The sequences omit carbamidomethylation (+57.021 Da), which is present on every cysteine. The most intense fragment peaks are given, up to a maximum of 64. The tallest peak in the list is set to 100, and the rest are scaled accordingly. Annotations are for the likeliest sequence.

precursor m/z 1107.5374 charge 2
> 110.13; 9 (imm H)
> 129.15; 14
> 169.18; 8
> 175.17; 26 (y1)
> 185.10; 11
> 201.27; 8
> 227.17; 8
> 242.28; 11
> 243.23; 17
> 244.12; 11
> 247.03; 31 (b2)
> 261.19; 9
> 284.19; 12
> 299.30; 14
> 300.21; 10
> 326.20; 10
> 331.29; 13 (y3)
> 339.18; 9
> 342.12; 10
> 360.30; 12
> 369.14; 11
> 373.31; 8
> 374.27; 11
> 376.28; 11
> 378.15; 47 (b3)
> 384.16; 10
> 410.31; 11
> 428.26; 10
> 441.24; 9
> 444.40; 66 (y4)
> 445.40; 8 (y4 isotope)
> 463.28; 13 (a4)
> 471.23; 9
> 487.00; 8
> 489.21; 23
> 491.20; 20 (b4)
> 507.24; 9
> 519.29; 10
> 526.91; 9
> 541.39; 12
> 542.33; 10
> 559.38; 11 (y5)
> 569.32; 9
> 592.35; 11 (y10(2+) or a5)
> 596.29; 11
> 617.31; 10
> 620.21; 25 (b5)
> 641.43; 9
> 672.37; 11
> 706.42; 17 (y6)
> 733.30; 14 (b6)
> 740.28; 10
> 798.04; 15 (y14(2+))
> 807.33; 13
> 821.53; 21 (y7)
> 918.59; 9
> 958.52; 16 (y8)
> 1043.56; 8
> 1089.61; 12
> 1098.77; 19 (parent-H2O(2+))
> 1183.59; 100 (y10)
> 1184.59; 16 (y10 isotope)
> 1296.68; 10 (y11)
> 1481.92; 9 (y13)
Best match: MDMIELGQLPQHDFDLGVR (99%)
Mass error: -0.3 ppm
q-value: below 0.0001
Organism: Salmonella phage
Order not shown by the fragments: M1-D2, G7-Q8, P10-Q11, G17-V18

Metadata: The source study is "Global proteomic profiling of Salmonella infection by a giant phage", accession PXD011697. Sample: Salmonella phage SPN3US. Conditions of this sample: material: cells; medium: M9CA medium with glucose. Digested with trypsin. Instrument | Orbitrap Fusion Lumos. Low-resolution MS/MS; allow 0.5 m/z on fragment masses.